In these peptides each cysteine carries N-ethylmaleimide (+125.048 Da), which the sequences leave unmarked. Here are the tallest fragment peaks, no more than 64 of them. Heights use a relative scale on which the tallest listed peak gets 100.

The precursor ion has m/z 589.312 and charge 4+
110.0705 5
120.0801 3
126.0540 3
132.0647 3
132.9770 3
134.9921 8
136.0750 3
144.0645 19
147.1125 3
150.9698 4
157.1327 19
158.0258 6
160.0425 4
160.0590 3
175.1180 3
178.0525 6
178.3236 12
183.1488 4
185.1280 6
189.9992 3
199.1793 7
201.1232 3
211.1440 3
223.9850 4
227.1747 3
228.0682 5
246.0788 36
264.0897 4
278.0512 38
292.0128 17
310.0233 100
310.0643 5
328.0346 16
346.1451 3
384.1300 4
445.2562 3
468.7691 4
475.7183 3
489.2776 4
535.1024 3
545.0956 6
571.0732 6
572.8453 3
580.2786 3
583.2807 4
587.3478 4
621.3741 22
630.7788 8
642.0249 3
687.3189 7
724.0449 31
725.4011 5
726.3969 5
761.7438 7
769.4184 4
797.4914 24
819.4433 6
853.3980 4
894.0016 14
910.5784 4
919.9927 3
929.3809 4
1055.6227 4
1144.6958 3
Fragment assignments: 175.12 = y1; 587.35 = y5; 797.49 = y7; 910.58 = y8; 1144.70 = y10; 572.85 = y10(2+); 621.37 = y11(2+); 894.00 = y16(2+); 642.02 = y17(3+); 724.04 = y19(3+); 761.74 = y20(3+); 185.13 = b2; 853.40 = b8; 475.72 = b9(2+); 157.13 = a2; 445.26 = int(PPHL); 110.07 = Imm-H; 136.08 = Imm-Y
Peptide call: ALMDHPTSPYPPHLPIALVER (confidence 0.99)
Mods: none | Formula: C108H168N28O29S | Monoisotopic mass: 2353.2253 Da | Cleavages seen: 12 of 20 | From protein: Uroporphyrin-III C-methyltransferase (FGENESH: predicted gene_14.267, A0A0K3CUD8) | Neutral mass: 2353.219 Da

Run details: The study covers Yarrowia lipolytica and Rhodotorula toruloides. Sample details: strain: IFO0880; material: cells; method: label-free data-dependent acquisition, Orbitrap Fusion Lumos. The sample was digested using trypsin. Fragmentation was done with HCD.